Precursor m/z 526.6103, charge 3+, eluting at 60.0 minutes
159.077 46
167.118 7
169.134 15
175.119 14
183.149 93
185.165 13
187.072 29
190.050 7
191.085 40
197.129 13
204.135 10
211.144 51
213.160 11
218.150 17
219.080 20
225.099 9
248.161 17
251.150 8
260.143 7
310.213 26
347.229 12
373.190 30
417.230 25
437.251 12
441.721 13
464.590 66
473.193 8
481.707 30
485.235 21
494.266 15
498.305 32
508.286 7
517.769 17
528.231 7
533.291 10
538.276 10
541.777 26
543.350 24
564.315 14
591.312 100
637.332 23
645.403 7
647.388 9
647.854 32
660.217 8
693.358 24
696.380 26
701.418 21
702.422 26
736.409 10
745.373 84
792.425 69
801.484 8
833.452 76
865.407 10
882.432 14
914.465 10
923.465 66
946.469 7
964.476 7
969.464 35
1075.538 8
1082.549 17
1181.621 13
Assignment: GEPIVISHPDSEVAK
Confidence in the match: 0.99
Other possibilities: -
Modifications: none
Formula: C69H112N18O24
Calculated monoisotopic mass: 1576.8097 Da
Error: -0.4 ppm
Share of listed intensity explained: 58%
Protein match: Iron-sulfur cluster carrier protein (mrp, O66946)
Location: 332-346
Protein's organism: Aquifex aeolicus
Peak annotations: 218.150 -> y2+, 533.291 -> y5+, 745.373 -> y7+, 373.190 -> y7++, 882.432 -> y8+, 441.721 -> y8++, 969.464 -> y9+, 485.235 -> y9++, 1082.549 -> y10+, 541.777 -> y10++, 1181.621 -> y11+, 591.312 -> y11++, 647.854 -> y12++, 464.590 -> y13+++, 187.072 -> b2+, 833.452 -> b8+, 417.230 -> b8++, 865.407 -> y8-NH3+, 159.077 -> a2+, 183.149 -> int(PI-CO), 185.165 -> int(IV-CO), 211.144 -> int(PI), 213.160 -> int(IV), 225.099 -> int(SH), 310.213 -> int(PIV), 437.251 -> int(VISH), 528.231 -> int(PDSEV), 647.388 -> int(PIVISH)

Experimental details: Species sampled: Aquifex aeolicus. Shotgun proteomic profiling of the chemolithoautotrophic hyperthermophile Aquifex aeolicus grown on hydrogen, thiosulfate and CO2, to check which carbon fixation enzymes (reverse TCA cycle, putative Wood-Ljungdahl-like pathway) are produced. These two runs are duplicate total-protein extracts prepared with the S-Trap method; there is no experimental contrast. Recorded for this sample: strain: VF5; material: cells; medium: SME mineral medium with H2/CO2 and thiosulfate; time: late exponential phase; extract: soluble fraction. Digested with trypsin. Fragmentation by HCD; spectra measured on Q Exactive.